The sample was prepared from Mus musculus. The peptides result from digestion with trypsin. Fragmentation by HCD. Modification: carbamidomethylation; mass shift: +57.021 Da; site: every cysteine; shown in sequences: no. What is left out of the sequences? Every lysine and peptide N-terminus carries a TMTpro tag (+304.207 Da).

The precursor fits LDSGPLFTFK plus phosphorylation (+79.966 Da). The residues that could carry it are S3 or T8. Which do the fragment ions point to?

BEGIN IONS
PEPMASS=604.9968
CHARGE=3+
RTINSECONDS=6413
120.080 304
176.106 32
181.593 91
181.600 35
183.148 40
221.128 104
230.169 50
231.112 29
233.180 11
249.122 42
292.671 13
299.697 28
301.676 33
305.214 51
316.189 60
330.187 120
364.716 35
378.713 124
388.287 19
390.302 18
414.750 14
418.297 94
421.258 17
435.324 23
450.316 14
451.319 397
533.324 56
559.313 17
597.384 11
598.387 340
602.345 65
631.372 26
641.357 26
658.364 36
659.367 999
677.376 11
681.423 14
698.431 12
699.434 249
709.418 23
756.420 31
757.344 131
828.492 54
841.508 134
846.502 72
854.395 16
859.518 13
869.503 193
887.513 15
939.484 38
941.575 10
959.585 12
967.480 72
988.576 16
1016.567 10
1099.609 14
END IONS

The site is S3, and the peptide is written LDS(ph)GPLFTFK. For y_3 at 699.434, b_4 at 757.344 and b_6 at 967.480, S3 gives a match and placement on T8 gives none.

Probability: 99%
Peak labels: 120.08 -> imm(F), 221.13 -> FT-CO internal, 231.11 -> FT-H2O internal, 249.12 -> FT internal, 299.70 -> y_2++, 305.21 -> intact tag, 390.30 -> a_1, 414.75 -> y_4-H2O++, 418.30 -> b_1, 451.32 -> y_1, 533.32 -> b_2, 598.39 -> y_2, 602.35 -> b_3-H3PO4, 659.37 -> b_4-H3PO4, 681.42 -> y_3-H2O, 699.43 -> y_3, 756.42 -> b_5-H3PO4, 757.34 -> b_4, 828.49 -> y_4-H2O, 846.50 -> y_4, 854.40 -> b_5, 869.50 -> b_6-H3PO4, 939.48 -> a_6, 941.58 -> y_5-H2O, 959.59 -> y_5, 967.48 -> b_6, 1016.57 -> b_7-H3PO4